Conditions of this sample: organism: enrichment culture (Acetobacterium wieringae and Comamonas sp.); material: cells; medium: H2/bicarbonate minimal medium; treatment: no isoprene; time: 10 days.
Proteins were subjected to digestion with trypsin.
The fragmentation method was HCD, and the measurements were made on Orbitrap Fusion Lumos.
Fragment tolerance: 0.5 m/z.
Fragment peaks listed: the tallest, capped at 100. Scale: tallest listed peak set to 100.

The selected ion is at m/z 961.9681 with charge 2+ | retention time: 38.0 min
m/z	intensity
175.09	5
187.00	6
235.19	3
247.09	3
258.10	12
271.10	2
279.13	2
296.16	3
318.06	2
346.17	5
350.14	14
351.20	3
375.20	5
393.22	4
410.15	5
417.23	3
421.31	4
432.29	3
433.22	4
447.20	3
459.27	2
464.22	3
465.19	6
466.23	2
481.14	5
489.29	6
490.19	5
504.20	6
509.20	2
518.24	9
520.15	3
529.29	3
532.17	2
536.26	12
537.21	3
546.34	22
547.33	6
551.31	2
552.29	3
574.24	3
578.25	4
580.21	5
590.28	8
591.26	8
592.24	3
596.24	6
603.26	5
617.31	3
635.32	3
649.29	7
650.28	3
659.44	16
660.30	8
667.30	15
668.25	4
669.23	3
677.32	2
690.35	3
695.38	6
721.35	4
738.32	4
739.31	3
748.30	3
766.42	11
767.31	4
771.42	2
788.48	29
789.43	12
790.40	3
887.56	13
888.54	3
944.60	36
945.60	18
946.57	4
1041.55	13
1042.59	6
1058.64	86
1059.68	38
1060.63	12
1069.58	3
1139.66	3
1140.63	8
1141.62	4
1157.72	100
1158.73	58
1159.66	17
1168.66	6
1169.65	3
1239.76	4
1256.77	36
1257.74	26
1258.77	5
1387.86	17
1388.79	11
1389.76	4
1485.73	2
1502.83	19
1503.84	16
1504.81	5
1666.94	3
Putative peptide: ADAYDMVVNGVELGGGSIR (near certain)
Mods: none
Chemical formula: C81H131N23O29S
Precursor mass error: +0.7 ppm
Explained intensity: 76%
Cleavages seen: 16 of 18
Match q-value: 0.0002
Peak assignments:
175.09 → y1
375.20 → y3
432.29 → y4
489.29 → y5
546.34 → y6
659.44 → y7
788.48 → y8
887.56 → y9
944.60 → y10
1058.64 → y11
1157.72 → y12
1256.77 → y13
1387.86 → y14
1502.83 → y15
187.00 → b2
258.10 → b3
421.31 → b4
536.26 → b5
667.30 → b6
766.42 → b7
529.29 → y6-NH3
771.42 → y8-NH3
1041.55 → y11-NH3
1139.66 → y12-H2O
1140.63 → y12-NH3
1239.76 → y13-NH3
1485.73 → y15-NH3
518.24 → b5-H2O
649.29 → b6-H2O
748.30 → b7-H2O
393.22 → a4
738.32 → a7
537.21 → b5 isotope
547.33 → y6 isotope
660.30 → y7 isotope
668.25 → b6 isotope
767.31 → b7 isotope
789.43 → y8 isotope
888.54 → y9 isotope
945.60 → y10 isotope
1042.59 → y11-NH3 isotope
1059.68 → y11 isotope
1141.62 → y12-NH3 isotope
1158.73 → y12 isotope
1257.74 → y13 isotope
1388.79 → y14 isotope
1503.84 → y15 isotope